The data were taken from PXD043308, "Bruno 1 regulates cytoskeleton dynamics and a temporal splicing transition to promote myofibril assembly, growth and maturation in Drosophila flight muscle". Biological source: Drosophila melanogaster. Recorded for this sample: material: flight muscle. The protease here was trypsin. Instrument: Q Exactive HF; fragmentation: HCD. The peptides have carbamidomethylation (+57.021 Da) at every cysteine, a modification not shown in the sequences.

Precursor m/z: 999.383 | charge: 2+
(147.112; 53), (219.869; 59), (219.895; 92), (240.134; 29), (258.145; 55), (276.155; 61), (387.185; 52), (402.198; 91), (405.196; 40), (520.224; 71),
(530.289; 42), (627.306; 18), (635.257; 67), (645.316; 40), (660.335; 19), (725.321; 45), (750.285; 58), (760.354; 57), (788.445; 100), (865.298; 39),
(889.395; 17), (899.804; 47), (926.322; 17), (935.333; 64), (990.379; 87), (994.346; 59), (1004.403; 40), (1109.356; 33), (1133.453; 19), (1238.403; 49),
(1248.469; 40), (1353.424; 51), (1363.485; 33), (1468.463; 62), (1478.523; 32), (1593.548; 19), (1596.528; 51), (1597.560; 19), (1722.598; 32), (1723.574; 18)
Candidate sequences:
  KASDKDDEDEDDDDEEK (very strong)
Modifications: none
Formula: C76H116N20O43
Theoretical neutral mass: 1996.7505 Da
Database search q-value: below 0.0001
From protein: Calreticulin (Calr, P29413)
Protein positions: 374-390
Species: Drosophila melanogaster
Order not fixed by the main ion series: S3-D4
Peak annotations:
y1: 147.112
y2-H2O: 258.145
y2: 276.155
y3-H2O: 387.185
b4: 402.198
y3: 405.196
y4: 520.224
b5: 530.289
b6-H2O: 627.306
y5: 635.257
b6: 645.316
y6: 750.285
b7: 760.354
y7: 865.298
b8: 889.395
y15++: 899.804
b16++: 926.322
y16++: 935.333
precursor-H2O++: 990.379
y8: 994.346
b9: 1004.403
y9: 1109.356
b10: 1133.453
y10: 1238.403
b11: 1248.469
y11: 1353.424
b12: 1363.485
y12: 1468.463
b13: 1478.523
b14: 1593.548
y13: 1596.528
b15: 1722.598